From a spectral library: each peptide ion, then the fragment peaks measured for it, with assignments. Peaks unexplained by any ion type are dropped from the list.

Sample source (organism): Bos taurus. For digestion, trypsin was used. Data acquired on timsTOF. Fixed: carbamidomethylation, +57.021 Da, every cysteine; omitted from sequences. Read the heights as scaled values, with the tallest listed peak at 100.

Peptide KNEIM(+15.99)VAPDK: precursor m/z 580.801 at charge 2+
359.190|23.9 "y3"
366.188|3.1 "b6²⁺"
430.232|6.2 "y4"
498.743|5.6 "b9-H2O²⁺"
504.209|2.3 "internal NEIM(+15.99)"
632.305|3.6 "b5"
676.328|4.5 "y6"
789.414|12.1 "y7"
802.410|19.7 "b7"
950.492|4.2 "b9-CH4SO"
1014.504|2.6 "b9"
1015.467|3.4 "y9-NH3"
1032.492|15.7 "y9"
1160.595|100.0 "p"
Probability: 0.99

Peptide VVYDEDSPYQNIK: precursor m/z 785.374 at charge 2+
260.196|9.6 "y2"
378.164|10.6 "internal VYD"
507.204|22.3 "internal VYDE"
523.166|30.4 "internal YDED"
677.798|9.5 "y11-NH3²⁺"
678.297|11.0 "y11-NH3²⁺ iso1"
727.332|8.6 "y12-NH3²⁺"
762.412|54.6 "y6"
776.853|10.0 "p-NH3²⁺"
849.443|37.8 "y7"
964.467|82.9 "y8"
1075.494|11.3 "y9-H2O"
1208.542|40.6 "y10"
1371.603|100.0 "y11"
Probability: 0.99

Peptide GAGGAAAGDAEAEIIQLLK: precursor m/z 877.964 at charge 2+
314.144|37.6 "b5"
357.184|47.7 "a6"
367.167|29.8 "b6-H2O"
373.272|19.1 "y3"
385.177|82.3 "b6"
427.252|18.8 "internal AEII"
456.220|79.2 "b7"
501.334|100.0 "y4"
513.245|25.6 "b8"
610.253|18.2 "b9-H2O"
614.419|49.6 "y5"
685.876|21.5 "y13²⁺"
727.500|35.9 "y6"
828.349|31.0 "b11"
856.550|22.6 "y7"
868.971|26.6 "p-H2O²⁺"
899.383|24.8 "b12"
927.587|55.8 "y8"
1056.620|24.2 "y9"
1057.632|29.3 "y9 iso1"
1127.647|68.7 "y10"
1141.496|32.8 "b14"
1242.682|32.0 "y11"
1254.591|26.0 "b15"
1299.710|90.5 "y12"
1370.741|92.8 "y13"
Probability: 0.99